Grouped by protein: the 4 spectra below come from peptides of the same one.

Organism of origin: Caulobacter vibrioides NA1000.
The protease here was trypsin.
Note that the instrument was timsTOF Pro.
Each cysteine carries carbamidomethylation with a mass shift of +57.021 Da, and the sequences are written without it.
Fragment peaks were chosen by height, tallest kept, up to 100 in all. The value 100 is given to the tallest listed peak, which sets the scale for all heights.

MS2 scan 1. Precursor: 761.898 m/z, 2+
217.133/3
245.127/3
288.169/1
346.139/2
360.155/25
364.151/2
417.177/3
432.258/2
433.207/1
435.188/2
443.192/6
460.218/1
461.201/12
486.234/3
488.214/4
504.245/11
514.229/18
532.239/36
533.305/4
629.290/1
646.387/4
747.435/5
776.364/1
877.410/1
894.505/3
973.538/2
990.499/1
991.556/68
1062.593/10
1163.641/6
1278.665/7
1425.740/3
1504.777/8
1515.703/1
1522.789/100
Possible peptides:
* PFDTAPFTITSGIR	very high, 99%
Fragment ions:
217.133 → a2
245.127 → b2
346.139 → int(FDT-H2O)
360.155 → b3
364.151 → int(FDT)
432.258 → y4
433.207 → a4
435.188 → int(FDTA)
443.192 → b4-H2O
461.201 → b4
504.245 → a5
514.229 → b5-H2O
532.239 → b5
533.305 → y5
629.290 → b6
646.387 → y6
747.435 → y7
776.364 → b7
877.410 → b8
894.505 → y8
973.538 → y9-H2O
990.499 → b9
991.556 → y9
1062.593 → y10
1163.641 → y11
1278.665 → y12
1425.740 → y13
1522.789 → prec

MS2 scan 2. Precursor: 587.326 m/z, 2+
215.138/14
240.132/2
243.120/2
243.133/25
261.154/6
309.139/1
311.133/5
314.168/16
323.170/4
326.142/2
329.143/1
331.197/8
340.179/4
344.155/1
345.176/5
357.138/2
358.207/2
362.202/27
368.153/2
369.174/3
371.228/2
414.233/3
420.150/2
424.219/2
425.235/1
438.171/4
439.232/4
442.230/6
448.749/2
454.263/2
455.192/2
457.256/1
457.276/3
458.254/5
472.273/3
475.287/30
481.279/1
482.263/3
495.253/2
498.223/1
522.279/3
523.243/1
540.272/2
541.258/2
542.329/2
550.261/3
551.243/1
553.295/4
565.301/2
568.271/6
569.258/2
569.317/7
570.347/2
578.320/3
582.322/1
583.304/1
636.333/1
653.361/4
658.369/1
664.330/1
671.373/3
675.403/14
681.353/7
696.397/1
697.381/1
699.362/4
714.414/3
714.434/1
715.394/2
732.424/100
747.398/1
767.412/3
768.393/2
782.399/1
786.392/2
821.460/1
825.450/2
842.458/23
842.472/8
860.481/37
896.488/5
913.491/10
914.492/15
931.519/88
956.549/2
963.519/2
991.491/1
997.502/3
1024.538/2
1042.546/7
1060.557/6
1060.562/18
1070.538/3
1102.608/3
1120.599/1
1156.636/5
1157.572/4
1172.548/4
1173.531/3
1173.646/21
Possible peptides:
* LEAQGSILTNK	very high, 99%
Fragment ions:
215.138 → a2
243.133 → b2
261.154 → y2
311.133 → int(EAQ-H2O)
314.168 → b3
329.143 → int(EAQ)
344.155 → int(AQGS)
345.176 → y3-NH3
358.207 → y7-NH3 2+
362.202 → y3
371.228 → int(GSIL)
414.233 → a4
424.219 → b4-H2O
442.230 → b4
457.256 → y9-H2O 2+
457.276 → y4-H2O
458.254 → y4-NH3
475.287 → y4
522.279 → y10-NH3 2+
568.271 → b6-H2O
569.258 → b6-NH3
578.320 → prec-H2O 2+
658.369 → y6-NH3
671.373 → a7
675.403 → y6
681.353 → b7-H2O
699.362 → b7
714.414 → y7-H2O
715.394 → y7-NH3
732.424 → y7
842.472 → y8-H2O
860.481 → y8
913.491 → b9
914.492 → y9-NH3
931.519 → y9
1042.546 → y10-H2O
1060.562 → y10
1173.646 → prec

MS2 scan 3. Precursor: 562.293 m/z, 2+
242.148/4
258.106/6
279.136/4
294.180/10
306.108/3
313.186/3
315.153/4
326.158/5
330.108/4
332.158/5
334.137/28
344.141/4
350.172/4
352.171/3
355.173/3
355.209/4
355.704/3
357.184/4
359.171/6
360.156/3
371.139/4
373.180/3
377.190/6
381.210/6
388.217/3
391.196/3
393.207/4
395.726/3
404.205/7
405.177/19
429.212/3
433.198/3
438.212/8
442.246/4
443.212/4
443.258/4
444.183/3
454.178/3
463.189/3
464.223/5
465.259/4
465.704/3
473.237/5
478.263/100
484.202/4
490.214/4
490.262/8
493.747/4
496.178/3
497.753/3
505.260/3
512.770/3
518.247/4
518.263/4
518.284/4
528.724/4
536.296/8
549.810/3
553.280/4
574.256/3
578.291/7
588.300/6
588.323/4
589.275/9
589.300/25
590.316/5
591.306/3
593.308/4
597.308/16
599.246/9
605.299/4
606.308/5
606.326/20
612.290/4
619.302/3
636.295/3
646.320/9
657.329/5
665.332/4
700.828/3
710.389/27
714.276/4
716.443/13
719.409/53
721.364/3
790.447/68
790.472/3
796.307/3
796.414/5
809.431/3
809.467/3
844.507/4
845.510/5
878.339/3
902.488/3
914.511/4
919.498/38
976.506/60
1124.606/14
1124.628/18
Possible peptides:
* FGEALQPSFK	very high, 99%
Fragment ions:
242.148 → int(LQ)
258.106 → int(GEA)
294.180 → y2
313.186 → int(ALQ)
332.158 → int(PSF)
334.137 → b3
381.210 → y3
395.726 → y7 2+
405.177 → b4
478.263 → y4
490.262 → a5
518.263 → b5
553.280 → prec-H2O 2+
588.323 → y5-H2O
589.300 → y5-NH3
606.326 → y5
646.320 → b6
719.409 → y6
790.447 → y7
919.498 → y8
976.506 → y9

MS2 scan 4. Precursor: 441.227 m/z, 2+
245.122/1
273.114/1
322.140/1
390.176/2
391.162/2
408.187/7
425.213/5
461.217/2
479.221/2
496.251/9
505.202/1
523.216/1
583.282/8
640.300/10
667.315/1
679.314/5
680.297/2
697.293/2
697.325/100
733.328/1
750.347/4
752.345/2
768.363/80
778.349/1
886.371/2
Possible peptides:
* IAGGSAYSR	very high, 99%
Fragment ions:
245.122 → y2-NH3
322.140 → int(SAY)
408.187 → y3-NH3
425.213 → y3
479.221 → y4-NH3
496.251 → y4
583.282 → y5
640.300 → y6
679.314 → y7-H2O
680.297 → y7-NH3
697.325 → y7
750.347 → y8-H2O
768.363 → y8

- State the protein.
  Serine hydroxymethyltransferase (glyA, Q9A8J6).

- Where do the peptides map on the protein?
  LEAQGSILTNK (51-61), IAGGSAYSR (179-187), FGEALQPSFK (282-291), PFDTAPFTITSGIR (356-369).

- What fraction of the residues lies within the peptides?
  The covered part amounts to 44 of 429 residues (10%).